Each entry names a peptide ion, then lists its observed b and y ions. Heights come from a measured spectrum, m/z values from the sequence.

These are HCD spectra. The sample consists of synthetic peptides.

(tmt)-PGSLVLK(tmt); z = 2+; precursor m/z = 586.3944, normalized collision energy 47
(376.276,100%) (y1)
(384.244,30%) (b2)
(471.276,96%) (b3)
(489.360,76%) (y2)
(584.361,91%) (b4)
(588.428,34%) (y3)
(683.429,44%) (b5)
(701.512,8%) (y4)
(788.544,6%) (y5)
(796.513,11%) (b6)
(845.566,6%) (y6)

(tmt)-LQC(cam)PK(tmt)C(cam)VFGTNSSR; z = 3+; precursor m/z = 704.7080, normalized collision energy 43
(175.119,86%) (y1)
(232.117,18%) (y4++)
(262.151,17%) (y2)
(343.254,100%) (b1)
(349.183,15%) (y3)
(463.226,13%) (y4)
(471.313,83%) (b2)
(543.331,32%) (b5++)
(564.274,7%) (y5)
(621.295,30%) (y6)
(623.346,37%) (b6++)
(631.344,42%) (b3)
(672.880,14%) (b7++)
(692.864,3%) (y10++)
(741.390,13%) (y11++)
(746.414,12%) (b8++)
(768.363,29%) (y7)
(774.925,5%) (b9++)
(821.406,7%) (y12++)
(867.432,18%) (y8)
(885.435,4%) (y13++)
(969.503,4%) (b13++)
(1027.463,17%) (y9)

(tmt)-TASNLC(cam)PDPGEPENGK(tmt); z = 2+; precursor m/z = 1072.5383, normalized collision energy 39
(331.218,22%) (b1)
(376.276,22%) (y1)
(402.255,29%) (b2)
(433.297,22%) (y2)
(489.287,20%) (b3)
(528.780,4%) (y8++)
(547.340,27%) (y3)
(603.330,63%) (b4)
(716.414,40%) (b5)
(773.435,100%) (y5)
(876.445,38%) (b6)
(902.478,10%) (y6)
(959.500,9%) (y7)
(1056.552,100%) (y8)
(1088.524,53%) (b8)
(1268.632,11%) (y10)

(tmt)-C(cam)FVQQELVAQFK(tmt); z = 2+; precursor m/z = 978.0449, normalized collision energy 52
(376.276,13%) (y1)
(390.201,100%) (b1)
(523.344,6%) (y2)
(537.269,41%) (b2)
(636.338,19%) (b3)
(722.440,2%) (y4)
(764.396,11%) (b4)
(892.455,6%) (b5)
(1021.497,3%) (b6)

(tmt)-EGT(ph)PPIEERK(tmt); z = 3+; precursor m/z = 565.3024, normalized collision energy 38
(266.692,9%) (y2++)
(331.213,30%) (y3++)
(359.213,8%) (b1)
(376.276,11%) (y1)
(395.735,2%) (y4++)
(416.234,5%) (b2)
(500.803,10%) (y6++)
(549.329,100%) (y7++)
(597.248,3%) (b3)
(661.419,1%) (y3)
(1000.599,1%) (y6)

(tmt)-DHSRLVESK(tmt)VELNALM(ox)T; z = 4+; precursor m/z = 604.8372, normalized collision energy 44
(120.066,9%) (y1)
(267.101,16%) (y2)
(285.148,1%) (b3++)
(345.197,37%) (b1)
(363.198,12%) (b4++)
(419.740,2%) (b5++)
(469.274,3%) (b6++)
(482.256,5%) (b2)
(504.296,19%) (b9+++)
(533.796,6%) (b7++)
(537.319,21%) (b10+++)
(569.288,1%) (b3)
(577.312,2%) (b8++)
(580.333,81%) (b11+++)
(618.028,18%) (b12+++)
(656.042,100%) (b13+++)
(679.721,10%) (b14+++)
(755.941,3%) (b9++)
(805.475,2%) (b10++)
(869.996,9%) (b11++)
(926.538,5%) (b12++)
(983.560,11%) (b13++)

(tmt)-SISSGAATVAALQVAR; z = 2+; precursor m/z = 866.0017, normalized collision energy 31
(175.119,50%) (y1)
(317.202,100%) (b1)
(430.286,67%) (b2)
(517.318,50%) (b3)
(604.350,33%) (b4)
(661.372,17%) (b5)
(728.441,17%) (y7)
(732.409,33%) (b6)
(803.446,33%) (b7)
(904.494,17%) (b8)
(928.557,17%) (y9)
(999.595,17%) (y10)
(1127.653,33%) (y12)
(1214.685,17%) (y13)
(1301.717,33%) (y14)